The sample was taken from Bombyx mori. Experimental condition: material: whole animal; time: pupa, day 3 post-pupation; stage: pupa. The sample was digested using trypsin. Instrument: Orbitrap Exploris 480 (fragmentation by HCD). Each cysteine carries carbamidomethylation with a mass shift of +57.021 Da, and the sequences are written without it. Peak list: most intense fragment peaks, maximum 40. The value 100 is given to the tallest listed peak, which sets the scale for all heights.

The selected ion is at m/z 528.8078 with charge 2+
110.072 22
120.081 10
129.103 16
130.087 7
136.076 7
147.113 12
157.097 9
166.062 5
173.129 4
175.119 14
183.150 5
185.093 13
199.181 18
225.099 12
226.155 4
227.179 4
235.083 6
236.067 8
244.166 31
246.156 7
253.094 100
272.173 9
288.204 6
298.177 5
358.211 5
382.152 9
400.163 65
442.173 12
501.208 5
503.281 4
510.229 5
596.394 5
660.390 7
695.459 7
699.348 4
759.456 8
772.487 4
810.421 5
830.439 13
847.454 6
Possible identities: {"LIAQQGIDAK": "highly likely"}
Modified residues: none; Formula: C46H81N13O15; Calculated monoisotopic mass: 1055.5975 Da; Mass error: +3.3 ppm; Share of listed intensity explained: 15%; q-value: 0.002
Labelled peaks: 129.10: y1-H2O+ | 130.09: y1-NH3+ | 147.11: y1+ | 199.18: a2+ | 227.18: b2+ | 503.28: y5+ | 830.44: y8+